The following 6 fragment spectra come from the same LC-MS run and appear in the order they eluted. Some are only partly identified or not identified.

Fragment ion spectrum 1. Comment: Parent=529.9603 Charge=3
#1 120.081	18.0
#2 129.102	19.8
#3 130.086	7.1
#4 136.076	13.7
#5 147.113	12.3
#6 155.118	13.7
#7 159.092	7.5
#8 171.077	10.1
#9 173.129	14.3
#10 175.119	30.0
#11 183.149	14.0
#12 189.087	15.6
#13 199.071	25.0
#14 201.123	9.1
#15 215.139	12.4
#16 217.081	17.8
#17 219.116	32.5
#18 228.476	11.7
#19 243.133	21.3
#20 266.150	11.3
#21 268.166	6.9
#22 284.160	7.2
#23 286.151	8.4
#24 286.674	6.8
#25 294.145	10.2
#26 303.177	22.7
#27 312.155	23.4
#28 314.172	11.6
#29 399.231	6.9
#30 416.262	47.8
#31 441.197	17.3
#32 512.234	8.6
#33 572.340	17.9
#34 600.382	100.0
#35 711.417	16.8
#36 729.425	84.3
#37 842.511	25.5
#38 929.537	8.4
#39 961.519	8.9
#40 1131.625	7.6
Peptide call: M[+15.9949]VPLGIDETIDKLK
Confidence: 0.60
Fragment assignments:
#1 120.081	18.0 [unknown]
#2 129.102	19.8 [y1-H2O]
#3 130.086	7.1 [y1-NH3]
#4 136.076	13.7 [unknown]
#5 147.113	12.3 [y1]
#6 155.118	13.7 [unknown]
#7 159.092	7.5 [unknown]
#8 171.077	10.1 [unknown]
#9 173.129	14.3 [unknown]
#10 175.119	30.0 [unknown]
#11 183.149	14.0 [unknown]
#12 189.087	15.6 [unknown]
#13 199.071	25.0 [unknown]
#14 201.123	9.1 [unknown]
#15 215.139	12.4 [unknown]
#16 217.081	17.8 [unknown]
#17 219.116	32.5 [a2]
#18 228.476	11.7 [unknown]
#19 243.133	21.3 [unknown]
#20 266.150	11.3 [unknown]
#21 268.166	6.9 [unknown]
#22 284.160	7.2 [unknown]
#23 286.151	8.4 [unknown]
#24 286.674	6.8 [unknown]
#25 294.145	10.2 [unknown]
#26 303.177	22.7 [unknown]
#27 312.155	23.4 [unknown]
#28 314.172	11.6 [unknown]
#29 399.231	6.9 [unknown]
#30 416.262	47.8 [unknown]
#31 441.197	17.3 [unknown]
#32 512.234	8.6 [unknown]
#33 572.340	17.9 [unknown]
#34 600.382	100.0 [unknown]
#35 711.417	16.8 [unknown]
#36 729.425	84.3 [unknown]
#37 842.511	25.5 [unknown]
#38 929.537	8.4 [unknown]
#39 961.519	8.9 [y8]
#40 1131.625	7.6 [y10]
Apparently also in the isolation window: ESLEALLQR (2+, m/z 529.79): y1 175.119, b2 217.081, y2 303.177, y3 416.262, y5 600.382, y6 729.425, y7 842.511, y8 929.537

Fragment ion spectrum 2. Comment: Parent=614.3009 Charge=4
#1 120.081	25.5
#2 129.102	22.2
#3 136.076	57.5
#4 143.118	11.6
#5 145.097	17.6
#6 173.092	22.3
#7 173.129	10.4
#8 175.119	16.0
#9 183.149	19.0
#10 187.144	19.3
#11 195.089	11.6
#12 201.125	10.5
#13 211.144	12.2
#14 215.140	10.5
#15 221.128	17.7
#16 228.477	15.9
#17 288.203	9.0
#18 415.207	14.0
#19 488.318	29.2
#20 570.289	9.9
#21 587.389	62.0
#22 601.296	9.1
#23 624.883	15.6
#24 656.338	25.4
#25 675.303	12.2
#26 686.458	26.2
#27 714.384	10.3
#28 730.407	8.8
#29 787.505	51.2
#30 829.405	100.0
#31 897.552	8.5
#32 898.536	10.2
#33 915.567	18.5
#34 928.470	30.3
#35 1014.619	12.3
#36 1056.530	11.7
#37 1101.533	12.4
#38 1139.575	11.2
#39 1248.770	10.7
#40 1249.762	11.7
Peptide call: TFDETVSTYVPLAQQVEDFHK
Confidence: 0.60
Fragment assignments:
#1 120.081	25.5 [F immonium]
#2 129.102	22.2 [y1-H2O]
#3 136.076	57.5 [Y immonium]
#4 143.118	11.6 [unknown]
#5 145.097	17.6 [unknown]
#6 173.092	22.3 [unknown]
#7 173.129	10.4 [unknown]
#8 175.119	16.0 [unknown]
#9 183.149	19.0 [unknown]
#10 187.144	19.3 [unknown]
#11 195.089	11.6 [unknown]
#12 201.125	10.5 [unknown]
#13 211.144	12.2 [unknown]
#14 215.140	10.5 [unknown]
#15 221.128	17.7 [a2]
#16 228.477	15.9 [unknown]
#17 288.203	9.0 [unknown]
#18 415.207	14.0 [unknown]
#19 488.318	29.2 [unknown]
#20 570.289	9.9 [unknown]
#21 587.389	62.0 [unknown]
#22 601.296	9.1 [unknown]
#23 624.883	15.6 [unknown]
#24 656.338	25.4 [y11++]
#25 675.303	12.2 [y5]
#26 686.458	26.2 [unknown]
#27 714.384	10.3 [unknown]
#28 730.407	8.8 [unknown]
#29 787.505	51.2 [unknown]
#30 829.405	100.0 [y14-NH3++]
#31 897.552	8.5 [unknown]
#32 898.536	10.2 [unknown]
#33 915.567	18.5 [unknown]
#34 928.470	30.3 [unknown]
#35 1014.619	12.3 [unknown]
#36 1056.530	11.7 [unknown]
#37 1101.533	12.4 [y9]
#38 1139.575	11.2 [unknown]
#39 1248.770	10.7 [unknown]
#40 1249.762	11.7 [unknown]
Apparently also in the isolation window: VREESLDVQTVVSLLR (3+, m/z 615.01): y1 175.119, y2 288.203, y4 488.318, y5 587.389, b5 601.296, y6 686.458, y7 787.505, y8 915.567, b8 928.470, b9 1056.530

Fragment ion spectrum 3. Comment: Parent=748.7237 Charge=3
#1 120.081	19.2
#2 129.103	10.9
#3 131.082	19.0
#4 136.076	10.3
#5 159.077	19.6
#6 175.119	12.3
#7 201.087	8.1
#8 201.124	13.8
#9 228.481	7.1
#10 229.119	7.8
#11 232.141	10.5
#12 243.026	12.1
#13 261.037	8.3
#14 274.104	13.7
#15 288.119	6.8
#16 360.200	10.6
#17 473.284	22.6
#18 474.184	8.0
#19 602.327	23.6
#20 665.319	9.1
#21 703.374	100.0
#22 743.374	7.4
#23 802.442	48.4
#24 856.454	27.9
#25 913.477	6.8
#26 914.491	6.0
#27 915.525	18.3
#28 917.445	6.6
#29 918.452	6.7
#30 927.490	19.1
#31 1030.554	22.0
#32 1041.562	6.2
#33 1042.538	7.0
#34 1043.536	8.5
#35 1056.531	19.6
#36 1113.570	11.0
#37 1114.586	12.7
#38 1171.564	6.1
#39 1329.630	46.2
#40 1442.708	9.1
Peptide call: SAEEGRLLAESADLVTELQGR
Confidence: 0.99
Fragment assignments:
#1 120.081	19.2 [unknown]
#2 129.103	10.9 [unknown]
#3 131.082	19.0 [a2]
#4 136.076	10.3 [unknown]
#5 159.077	19.6 [b2]
#6 175.119	12.3 [y1]
#7 201.087	8.1 [internal AE]
#8 201.124	13.8 [internal VT]
#9 228.481	7.1 [unknown]
#10 229.119	7.8 [internal DL]
#11 232.141	10.5 [y2]
#12 243.026	12.1 [unknown]
#13 261.037	8.3 [unknown]
#14 274.104	13.7 [internal SAD]
#15 288.119	6.8 [b3]
#16 360.200	10.6 [y3]
#17 473.284	22.6 [y4]
#18 474.184	8.0 [b5]
#19 602.327	23.6 [y5]
#20 665.319	9.1 [b13++]
#21 703.374	100.0 [y6]
#22 743.374	7.4 [b7]
#23 802.442	48.4 [y7]
#24 856.454	27.9 [b8]
#25 913.477	6.8 [unknown]
#26 914.491	6.0 [y17++]
#27 915.525	18.3 [y8]
#28 917.445	6.6 [unknown]
#29 918.452	6.7 [unknown]
#30 927.490	19.1 [b9]
#31 1030.554	22.0 [y9]
#32 1041.562	6.2 [unknown]
#33 1042.538	7.0 [unknown]
#34 1043.536	8.5 [y19++]
#35 1056.531	19.6 [b10]
#36 1113.570	11.0 [unknown]
#37 1114.586	12.7 [unknown]
#38 1171.564	6.1 [unknown]
#39 1329.630	46.2 [b13]
#40 1442.708	9.1 [b14]

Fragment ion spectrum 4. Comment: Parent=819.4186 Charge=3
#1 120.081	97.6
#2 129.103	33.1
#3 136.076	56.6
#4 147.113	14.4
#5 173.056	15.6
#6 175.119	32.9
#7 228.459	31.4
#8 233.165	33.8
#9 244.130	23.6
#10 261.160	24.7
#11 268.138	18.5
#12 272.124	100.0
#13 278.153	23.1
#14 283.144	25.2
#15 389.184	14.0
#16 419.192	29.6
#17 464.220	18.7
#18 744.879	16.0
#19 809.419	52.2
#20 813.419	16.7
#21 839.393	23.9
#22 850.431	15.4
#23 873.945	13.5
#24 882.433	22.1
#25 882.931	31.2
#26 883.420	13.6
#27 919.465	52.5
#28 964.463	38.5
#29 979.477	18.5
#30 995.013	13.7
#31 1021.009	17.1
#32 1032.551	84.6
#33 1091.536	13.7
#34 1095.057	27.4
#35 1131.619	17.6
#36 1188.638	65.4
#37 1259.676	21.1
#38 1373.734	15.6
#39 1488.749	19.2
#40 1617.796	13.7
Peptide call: [-17.0265]-QRAELEELRQQLEESSSALTR
Confidence: 0.90
Fragment assignments:
#1 120.081	97.6 [unknown]
#2 129.103	33.1 [unknown]
#3 136.076	56.6 [unknown]
#4 147.113	14.4 [unknown]
#5 173.056	15.6 [unknown]
#6 175.119	32.9 [y1]
#7 228.459	31.4 [unknown]
#8 233.165	33.8 [unknown]
#9 244.130	23.6 [unknown]
#10 261.160	24.7 [unknown]
#11 268.138	18.5 [b2]
#12 272.124	100.0 [unknown]
#13 278.153	23.1 [unknown]
#14 283.144	25.2 [unknown]
#15 389.184	14.0 [unknown]
#16 419.192	29.6 [unknown]
#17 464.220	18.7 [unknown]
#18 744.879	16.0 [unknown]
#19 809.419	52.2 [y14++]
#20 813.419	16.7 [precursor-H2O+++]
#21 839.393	23.9 [b7]
#22 850.431	15.4 [y8]
#23 873.945	13.5 [y15++]
#24 882.433	22.1 [unknown]
#25 882.931	31.2 [unknown]
#26 883.420	13.6 [unknown]
#27 919.465	52.5 [unknown]
#28 964.463	38.5 [unknown]
#29 979.477	18.5 [y9]
#30 995.013	13.7 [y17++]
#31 1021.009	17.1 [unknown]
#32 1032.551	84.6 [unknown]
#33 1091.536	13.7 [b9-NH3]
#34 1095.057	27.4 [y19++]
#35 1131.619	17.6 [unknown]
#36 1188.638	65.4 [unknown]
#37 1259.676	21.1 [unknown]
#38 1373.734	15.6 [unknown]
#39 1488.749	19.2 [unknown]
#40 1617.796	13.7 [unknown]
Apparently also in the isolation window: DGVFLYFEDNAGVIVNNKGEMK (3+, m/z 820.40): y1 147.113, b2 173.056, b3 272.124, y2 278.153, b4 419.192, y4 464.220, y8 919.465, y9 1032.551, y10 1131.619, y11 1188.638, y12 1259.676, y14 1488.749, y15 1617.796

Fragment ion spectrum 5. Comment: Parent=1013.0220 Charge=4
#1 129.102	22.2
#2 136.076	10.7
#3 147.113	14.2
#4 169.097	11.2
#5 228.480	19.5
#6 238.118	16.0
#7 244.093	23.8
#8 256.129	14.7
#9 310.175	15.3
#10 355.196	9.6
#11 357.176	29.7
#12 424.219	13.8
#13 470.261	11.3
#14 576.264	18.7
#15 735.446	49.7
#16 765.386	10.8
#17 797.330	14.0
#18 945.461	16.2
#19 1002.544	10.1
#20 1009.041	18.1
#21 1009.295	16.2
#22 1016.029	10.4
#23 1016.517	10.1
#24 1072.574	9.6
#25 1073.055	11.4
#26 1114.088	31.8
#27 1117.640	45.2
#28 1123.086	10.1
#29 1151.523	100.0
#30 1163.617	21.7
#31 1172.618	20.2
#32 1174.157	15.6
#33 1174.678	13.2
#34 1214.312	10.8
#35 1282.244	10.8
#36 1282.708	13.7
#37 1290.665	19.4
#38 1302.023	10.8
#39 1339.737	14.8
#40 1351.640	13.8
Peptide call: DQLLPEKGCGLAPPHYPTLLTVPASVSLPSGISMDTESK
Confidence: 0.90
Fragment assignments:
#1 129.102	22.2 [y1-H2O]
#2 136.076	10.7 [Y immonium]
#3 147.113	14.2 [y1]
#4 169.097	11.2 [internal AP]
#5 228.480	19.5 [unknown]
#6 238.118	16.0 [internal PAS-H2O]
#7 244.093	23.8 [b2]
#8 256.129	14.7 [internal PAS]
#9 310.175	15.3 [unknown]
#10 355.196	9.6 [internal PEK]
#11 357.176	29.7 [b3]
#12 424.219	13.8 [unknown]
#13 470.261	11.3 [b4]
#14 576.264	18.7 [y11++]
#15 735.446	49.7 [unknown]
#16 765.386	10.8 [unknown]
#17 797.330	14.0 [y7]
#18 945.461	16.2 [unknown]
#19 1002.544	10.1 [unknown]
#20 1009.041	18.1 [unknown]
#21 1009.295	16.2 [unknown]
#22 1016.029	10.4 [b19++]
#23 1016.517	10.1 [unknown]
#24 1072.574	9.6 [b20++]
#25 1073.055	11.4 [unknown]
#26 1114.088	31.8 [b21-H2O++]
#27 1117.640	45.2 [unknown]
#28 1123.086	10.1 [b21++]
#29 1151.523	100.0 [y11]
#30 1163.617	21.7 [b22-H2O++]
#31 1172.618	20.2 [b22++]
#32 1174.157	15.6 [unknown]
#33 1174.678	13.2 [unknown]
#34 1214.312	10.8 [unknown]
#35 1282.244	10.8 [unknown]
#36 1282.708	13.7 [unknown]
#37 1290.665	19.4 [unknown]
#38 1302.023	10.8 [unknown]
#39 1339.737	14.8 [unknown]
#40 1351.640	13.8 [y13]

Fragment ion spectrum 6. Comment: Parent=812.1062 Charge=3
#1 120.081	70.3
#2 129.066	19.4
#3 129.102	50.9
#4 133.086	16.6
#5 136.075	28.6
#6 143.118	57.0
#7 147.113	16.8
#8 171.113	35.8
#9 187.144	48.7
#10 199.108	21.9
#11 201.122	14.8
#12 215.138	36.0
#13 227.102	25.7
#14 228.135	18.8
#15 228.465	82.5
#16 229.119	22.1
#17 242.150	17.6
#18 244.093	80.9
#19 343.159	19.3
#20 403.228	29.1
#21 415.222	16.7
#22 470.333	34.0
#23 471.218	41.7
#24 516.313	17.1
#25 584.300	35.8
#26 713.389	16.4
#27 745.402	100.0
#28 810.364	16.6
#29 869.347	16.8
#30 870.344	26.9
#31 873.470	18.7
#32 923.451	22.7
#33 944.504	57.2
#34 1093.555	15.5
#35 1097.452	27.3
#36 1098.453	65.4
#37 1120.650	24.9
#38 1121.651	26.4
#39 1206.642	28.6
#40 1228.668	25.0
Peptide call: AVLDTDLDHILPSSVLPPFWAK
Confidence: 0.60
Fragment assignments:
#1 120.081	70.3 [F immonium]
#2 129.066	19.4 [unknown]
#3 129.102	50.9 [y1-H2O]
#4 133.086	16.6 [unknown]
#5 136.075	28.6 [unknown]
#6 143.118	57.0 [a2]
#7 147.113	16.8 [y1]
#8 171.113	35.8 [b2]
#9 187.144	48.7 [unknown]
#10 199.108	21.9 [unknown]
#11 201.122	14.8 [y2-NH3]
#12 215.138	36.0 [unknown]
#13 227.102	25.7 [unknown]
#14 228.135	18.8 [unknown]
#15 228.465	82.5 [unknown]
#16 229.119	22.1 [unknown]
#17 242.150	17.6 [unknown]
#18 244.093	80.9 [unknown]
#19 343.159	19.3 [unknown]
#20 403.228	29.1 [unknown]
#21 415.222	16.7 [unknown]
#22 470.333	34.0 [unknown]
#23 471.218	41.7 [unknown]
#24 516.313	17.1 [unknown]
#25 584.300	35.8 [unknown]
#26 713.389	16.4 [unknown]
#27 745.402	100.0 [y6]
#28 810.364	16.6 [unknown]
#29 869.347	16.8 [unknown]
#30 870.344	26.9 [unknown]
#31 873.470	18.7 [unknown]
#32 923.451	22.7 [unknown]
#33 944.504	57.2 [unknown]
#34 1093.555	15.5 [b10]
#35 1097.452	27.3 [unknown]
#36 1098.453	65.4 [unknown]
#37 1120.650	24.9 [unknown]
#38 1121.651	26.4 [unknown]
#39 1206.642	28.6 [b11]
#40 1228.668	25.0 [y11]

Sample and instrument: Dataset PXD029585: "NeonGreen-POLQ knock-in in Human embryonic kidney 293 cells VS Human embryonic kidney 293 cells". Taxon: Homo sapiens. Sample conditions: strain: HEK-293T; material: nuclear extract; extract: mNeonGreen-Trap immunoprecipitation. Digest: trypsin. Run on Orbitrap Exploris 480, fragmented with HCD.